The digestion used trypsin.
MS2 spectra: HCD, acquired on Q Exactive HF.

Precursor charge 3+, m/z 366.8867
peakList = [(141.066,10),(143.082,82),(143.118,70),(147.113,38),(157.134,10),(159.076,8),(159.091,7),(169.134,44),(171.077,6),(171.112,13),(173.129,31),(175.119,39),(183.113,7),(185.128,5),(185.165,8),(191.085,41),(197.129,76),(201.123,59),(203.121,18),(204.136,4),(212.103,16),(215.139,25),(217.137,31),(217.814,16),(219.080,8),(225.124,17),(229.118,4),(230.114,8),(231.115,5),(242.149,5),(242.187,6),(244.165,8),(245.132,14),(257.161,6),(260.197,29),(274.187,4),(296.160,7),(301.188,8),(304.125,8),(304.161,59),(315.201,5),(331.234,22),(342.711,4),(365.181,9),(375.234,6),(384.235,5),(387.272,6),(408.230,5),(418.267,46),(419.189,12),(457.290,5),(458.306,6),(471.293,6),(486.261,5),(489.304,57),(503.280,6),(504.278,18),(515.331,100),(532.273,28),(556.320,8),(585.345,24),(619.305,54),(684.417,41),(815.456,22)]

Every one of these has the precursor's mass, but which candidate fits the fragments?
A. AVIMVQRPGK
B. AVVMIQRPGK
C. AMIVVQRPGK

A - AVIMVQRPGK.

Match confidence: 99%
Assigned peaks:
a2	143.118
y1	147.113
b2	171.112
y2	204.136
y3	301.188
y6 2+	342.711
y7 2+	408.230
y4	457.290
y5	585.345
y6	684.417
y7	815.456